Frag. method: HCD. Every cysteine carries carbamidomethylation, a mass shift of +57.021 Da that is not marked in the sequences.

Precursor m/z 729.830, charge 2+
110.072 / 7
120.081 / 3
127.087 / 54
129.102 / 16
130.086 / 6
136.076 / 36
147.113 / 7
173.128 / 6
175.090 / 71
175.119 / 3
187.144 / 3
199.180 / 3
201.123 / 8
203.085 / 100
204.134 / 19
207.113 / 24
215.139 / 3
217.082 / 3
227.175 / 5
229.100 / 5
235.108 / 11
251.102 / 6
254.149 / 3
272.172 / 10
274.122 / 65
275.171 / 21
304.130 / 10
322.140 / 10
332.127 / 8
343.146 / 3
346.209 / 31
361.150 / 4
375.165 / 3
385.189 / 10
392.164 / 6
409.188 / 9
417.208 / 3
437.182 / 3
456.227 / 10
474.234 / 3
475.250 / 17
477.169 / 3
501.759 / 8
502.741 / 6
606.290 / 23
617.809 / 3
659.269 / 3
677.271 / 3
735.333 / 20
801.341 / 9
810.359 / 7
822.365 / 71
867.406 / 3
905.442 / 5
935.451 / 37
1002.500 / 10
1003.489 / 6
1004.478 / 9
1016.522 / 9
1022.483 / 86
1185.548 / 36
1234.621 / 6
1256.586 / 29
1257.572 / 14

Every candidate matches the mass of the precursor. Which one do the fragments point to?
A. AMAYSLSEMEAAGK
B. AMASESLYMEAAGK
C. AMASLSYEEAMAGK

A fits best.

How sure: 99%
Fragment assignments: 129.102 y1-H2O, 130.086 y1-NH3, 136.076 Imm-Y, 147.113 y1, 173.128 internal SL-CO, 175.090 a2, 201.123 internal SL, 203.085 b2, 204.134 y2, 207.113 internal AY-CO, 217.082 internal SE, 235.108 internal AY, 251.102 internal YS, 274.122 b3, 275.171 y3, 304.130 internal AYS-H2O, 322.140 internal AYS, 332.127 internal MEA, 346.209 y4, 409.188 a4, 437.182 b4, 475.250 y5, 502.741 y10-H2O++, 606.290 y6, 735.333 y7, 822.365 y8, 935.451 y9, 1004.478 y10-H2O, 1022.483 y10, 1185.548 y11, 1256.586 y12